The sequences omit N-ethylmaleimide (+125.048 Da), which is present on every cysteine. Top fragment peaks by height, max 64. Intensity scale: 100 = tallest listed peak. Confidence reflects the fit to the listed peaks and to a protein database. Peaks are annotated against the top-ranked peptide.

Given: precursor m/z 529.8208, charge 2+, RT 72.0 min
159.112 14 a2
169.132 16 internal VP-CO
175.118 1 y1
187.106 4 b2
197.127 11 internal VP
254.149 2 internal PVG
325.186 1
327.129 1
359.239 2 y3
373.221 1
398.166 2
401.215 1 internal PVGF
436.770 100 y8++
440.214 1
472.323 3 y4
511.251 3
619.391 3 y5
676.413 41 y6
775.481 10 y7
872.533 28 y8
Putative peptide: SVPVGFLAIR - secure, 99%
Modifications: none
Theoretical neutral mass: 1057.6284 Da
Matched intensity: 96%
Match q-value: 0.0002
Observed mass: 1057.627 Da
Order taken from the database: S1-V2, A8-I9

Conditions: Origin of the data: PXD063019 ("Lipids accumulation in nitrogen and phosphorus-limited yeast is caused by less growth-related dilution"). The study covers Yarrowia lipolytica and Rhodotorula toruloides. Conditions of this sample: strain: IFO0880; material: cells; method: label-free data-dependent acquisition, Orbitrap Fusion Lumos. Enzyme: trypsin. Precursor fragmentation: HCD.